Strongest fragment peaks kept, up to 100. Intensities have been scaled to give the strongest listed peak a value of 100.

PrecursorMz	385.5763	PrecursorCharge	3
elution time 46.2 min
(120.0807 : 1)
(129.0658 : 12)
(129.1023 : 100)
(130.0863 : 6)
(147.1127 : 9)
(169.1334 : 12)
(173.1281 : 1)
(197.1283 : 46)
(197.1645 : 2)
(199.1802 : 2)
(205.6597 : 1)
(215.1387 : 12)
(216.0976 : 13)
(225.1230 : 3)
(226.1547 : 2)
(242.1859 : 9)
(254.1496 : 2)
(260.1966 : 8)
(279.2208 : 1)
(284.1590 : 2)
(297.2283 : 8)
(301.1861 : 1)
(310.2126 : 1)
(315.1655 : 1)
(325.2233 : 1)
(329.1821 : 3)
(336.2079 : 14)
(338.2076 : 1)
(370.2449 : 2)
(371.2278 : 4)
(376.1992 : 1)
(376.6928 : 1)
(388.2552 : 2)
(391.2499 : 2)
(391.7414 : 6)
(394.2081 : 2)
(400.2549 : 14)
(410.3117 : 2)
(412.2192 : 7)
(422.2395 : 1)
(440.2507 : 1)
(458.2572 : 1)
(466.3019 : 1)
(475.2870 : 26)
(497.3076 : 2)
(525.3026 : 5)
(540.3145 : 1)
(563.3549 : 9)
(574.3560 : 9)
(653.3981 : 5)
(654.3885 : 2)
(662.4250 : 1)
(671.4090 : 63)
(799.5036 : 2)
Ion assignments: 147.11 = y1 | 260.20 = y2 | 388.26 = y3 | 475.29 = y4 | 574.36 = y5 | 671.41 = y6 | 336.21 = y6²⁺ | 799.50 = y7 | 400.25 = y7²⁺ | 129.10 = y1-H2O | 130.09 = y1-NH3 | 242.19 = y2-H2O | 370.24 = y3-H2O | 371.23 = y3-NH3 | 458.26 = y4-NH3 | 653.40 = y6-H2O | 654.39 = y6-NH3 | 391.25 = y7-H2O²⁺ | 391.74 = y7-NH3²⁺ | 225.12 = b2-H2O | 338.21 = b3-H2O | 466.30 = b4-H2O | 563.35 = b5-H2O | 662.43 = b6-H2O | 215.14 = a2 | 169.13 = int. PV-CO | 197.13 = int. PV | 216.10 = int. SQ | 226.15 = int. KP | 284.16 = int. PVS | 315.17 = int. VSQ | 325.22 = int. KPV | 329.18 = int. SQI | 412.22 = int. PVSQ | 525.30 = int. PVSQI
Sequence: EIIKPVSQIK
Posterior probability: 0.99
Calculated monoisotopic mass: 1153.7071 Da; Precursor error: +0.0 ppm; Matched intensity: 90%; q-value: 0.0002; Taxon: Trichoplusia ni; Neutral mass: 1153.707 Da; Order taken from the database: E1-I3

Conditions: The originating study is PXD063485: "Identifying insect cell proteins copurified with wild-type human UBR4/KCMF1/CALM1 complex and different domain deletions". Sampled organism(s): Trichoplusia ni. The sample: strain: High Five cells; material: purified recombinant human UBR4/KCMF1/CALM1 complex with copurified insect proteins; extract: HisTrap affinity and size-exclusion purification. Proteolytic enzyme: trypsin. Setup: Orbitrap Exploris 480, HCD.